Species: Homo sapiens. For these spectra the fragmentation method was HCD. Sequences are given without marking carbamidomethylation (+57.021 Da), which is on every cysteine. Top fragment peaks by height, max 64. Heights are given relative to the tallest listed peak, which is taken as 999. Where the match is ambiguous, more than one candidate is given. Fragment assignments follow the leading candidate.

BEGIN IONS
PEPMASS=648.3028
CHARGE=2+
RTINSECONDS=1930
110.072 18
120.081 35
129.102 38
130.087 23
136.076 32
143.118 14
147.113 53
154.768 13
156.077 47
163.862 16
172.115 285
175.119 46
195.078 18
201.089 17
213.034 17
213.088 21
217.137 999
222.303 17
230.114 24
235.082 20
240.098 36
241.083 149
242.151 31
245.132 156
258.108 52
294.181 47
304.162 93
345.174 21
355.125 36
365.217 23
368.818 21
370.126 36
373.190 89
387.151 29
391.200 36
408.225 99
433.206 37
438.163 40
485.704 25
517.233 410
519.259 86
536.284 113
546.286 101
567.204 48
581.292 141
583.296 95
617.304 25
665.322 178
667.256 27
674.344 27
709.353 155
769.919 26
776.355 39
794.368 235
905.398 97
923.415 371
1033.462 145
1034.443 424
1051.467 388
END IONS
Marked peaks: 217.14 a2 | 1034.44 y8-NH3 | 517.23 y8-H2O^2 | 1051.47 y8 | 923.42 y7 | 794.37 y6 | 665.32 y5 | 245.13 b2 | 1033.46 y8-H2O | 536.28 y4 | 408.23 y3 | 905.40 y7-H2O | 373.19 b3 | 519.26 y4-NH3 | 147.11 y1 | 258.11 int. QE | 294.18 y2 | 776.36 y6-H2O | 129.10 y1-H2O | 391.20 y3-NH3 | 240.10 int. QE-H2O | 120.08 imm F | 242.15 int. IQ | 387.15 int. QEE | 230.11 int. QE-CO | 130.09 y1-NH3
Hits:
1) MIQEEEQNFK (prob. 0.99)
Modified residues: none
Elemental formula: C55H86N14O20S
Precursor mass error: +3.6 ppm
Share of listed intensity explained: 71%
Taxon: Homo sapiens
Residues the ladder does not order: M1-I2